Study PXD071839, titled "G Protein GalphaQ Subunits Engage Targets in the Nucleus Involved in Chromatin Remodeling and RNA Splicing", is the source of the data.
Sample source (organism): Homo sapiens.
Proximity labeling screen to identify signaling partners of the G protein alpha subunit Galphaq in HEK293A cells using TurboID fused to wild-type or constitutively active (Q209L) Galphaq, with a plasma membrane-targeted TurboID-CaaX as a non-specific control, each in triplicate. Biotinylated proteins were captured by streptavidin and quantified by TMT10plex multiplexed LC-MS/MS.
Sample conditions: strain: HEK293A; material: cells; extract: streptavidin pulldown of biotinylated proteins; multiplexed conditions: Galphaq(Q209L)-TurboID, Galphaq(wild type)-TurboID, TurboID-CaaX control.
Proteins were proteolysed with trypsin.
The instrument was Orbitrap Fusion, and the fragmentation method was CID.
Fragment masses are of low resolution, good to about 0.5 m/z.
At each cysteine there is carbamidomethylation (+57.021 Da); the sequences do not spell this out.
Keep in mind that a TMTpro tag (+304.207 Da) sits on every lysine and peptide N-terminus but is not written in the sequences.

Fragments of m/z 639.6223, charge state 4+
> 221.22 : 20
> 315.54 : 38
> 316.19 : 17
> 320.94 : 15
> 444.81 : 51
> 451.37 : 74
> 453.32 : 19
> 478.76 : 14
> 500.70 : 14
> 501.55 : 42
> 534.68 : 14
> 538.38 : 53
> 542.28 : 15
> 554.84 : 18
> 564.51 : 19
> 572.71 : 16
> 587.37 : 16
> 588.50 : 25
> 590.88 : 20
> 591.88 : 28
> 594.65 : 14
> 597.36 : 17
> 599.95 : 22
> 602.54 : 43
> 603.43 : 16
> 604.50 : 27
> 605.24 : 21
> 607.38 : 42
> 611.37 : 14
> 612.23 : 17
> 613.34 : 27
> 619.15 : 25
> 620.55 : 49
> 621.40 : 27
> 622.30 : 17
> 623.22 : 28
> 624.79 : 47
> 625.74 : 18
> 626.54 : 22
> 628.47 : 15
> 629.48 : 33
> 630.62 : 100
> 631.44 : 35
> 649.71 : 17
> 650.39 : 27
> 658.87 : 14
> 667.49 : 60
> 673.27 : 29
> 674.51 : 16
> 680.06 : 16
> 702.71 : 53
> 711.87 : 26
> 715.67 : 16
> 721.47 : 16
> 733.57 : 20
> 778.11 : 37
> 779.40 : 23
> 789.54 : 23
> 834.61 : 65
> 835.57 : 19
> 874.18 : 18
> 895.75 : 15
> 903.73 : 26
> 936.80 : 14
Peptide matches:
1. GLLSNVIDSLLQMTVESK, good
Elemental formula: C100[13C]14H197N23[15N]4O35S
Theoretical neutral mass: 2554.4537 Da
Precursor error: +2.5 ppm
Explained intensity: 28%
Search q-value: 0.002
Taxon: Homo sapiens
Explained peaks:
- 451.37: y_1
- 538.38: y_2
- 588.50: b_3
- 602.54: b_9++
- 620.55: y_8++
- 658.87: b_10++
- 667.49: y_3
- 715.67: b_11++
- 778.11: y_11++
- 779.40: b_12++
- 789.54: b_5
- 834.61: y_12++
- 895.75: b_14++